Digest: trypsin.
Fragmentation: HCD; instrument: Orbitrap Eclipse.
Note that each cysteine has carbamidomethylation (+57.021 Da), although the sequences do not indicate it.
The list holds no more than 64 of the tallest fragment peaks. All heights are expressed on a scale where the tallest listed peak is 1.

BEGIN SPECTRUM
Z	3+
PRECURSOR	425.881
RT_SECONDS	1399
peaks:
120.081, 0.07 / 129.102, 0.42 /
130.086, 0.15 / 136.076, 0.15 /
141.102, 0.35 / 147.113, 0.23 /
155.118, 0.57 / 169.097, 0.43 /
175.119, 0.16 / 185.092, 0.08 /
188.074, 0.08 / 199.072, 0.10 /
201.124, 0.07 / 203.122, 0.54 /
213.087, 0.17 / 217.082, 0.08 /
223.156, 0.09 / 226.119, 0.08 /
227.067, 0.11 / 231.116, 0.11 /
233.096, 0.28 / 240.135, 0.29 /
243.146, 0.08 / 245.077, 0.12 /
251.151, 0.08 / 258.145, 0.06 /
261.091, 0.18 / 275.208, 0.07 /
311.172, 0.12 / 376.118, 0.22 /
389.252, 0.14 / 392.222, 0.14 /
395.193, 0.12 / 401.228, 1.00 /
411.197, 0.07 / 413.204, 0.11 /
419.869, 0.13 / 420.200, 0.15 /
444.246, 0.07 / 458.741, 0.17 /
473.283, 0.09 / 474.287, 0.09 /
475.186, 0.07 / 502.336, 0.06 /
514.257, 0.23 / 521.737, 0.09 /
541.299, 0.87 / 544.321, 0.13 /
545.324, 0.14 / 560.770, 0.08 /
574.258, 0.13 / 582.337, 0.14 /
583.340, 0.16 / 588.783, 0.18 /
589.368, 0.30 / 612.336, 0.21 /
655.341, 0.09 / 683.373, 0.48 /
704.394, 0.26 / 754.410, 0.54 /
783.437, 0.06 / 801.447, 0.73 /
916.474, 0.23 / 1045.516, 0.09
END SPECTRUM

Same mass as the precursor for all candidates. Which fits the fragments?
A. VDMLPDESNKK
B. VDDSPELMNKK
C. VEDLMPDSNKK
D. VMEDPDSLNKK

Candidate D: VMEDPDSLNKK.

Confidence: 0.99
Annotated peaks: y1 at 147.113, y2 at 275.208, y3 at 389.252, y4 at 502.336, y5 at 589.368, y6 at 704.394, y7 at 801.447, y7++ at 401.228, y8 at 916.474, y8++ at 458.741, y9 at 1045.516, y10++ at 588.783, b2 at 231.116, b4 at 475.186, y1-H2O at 129.102, y1-NH3 at 130.086, y7-H2O at 783.437, y7-H2O++ at 392.222, y9-H2O++ at 514.257, a2 at 203.122, internal MED at 376.118, internal PDSL at 413.204, internal PDSLNK at 655.341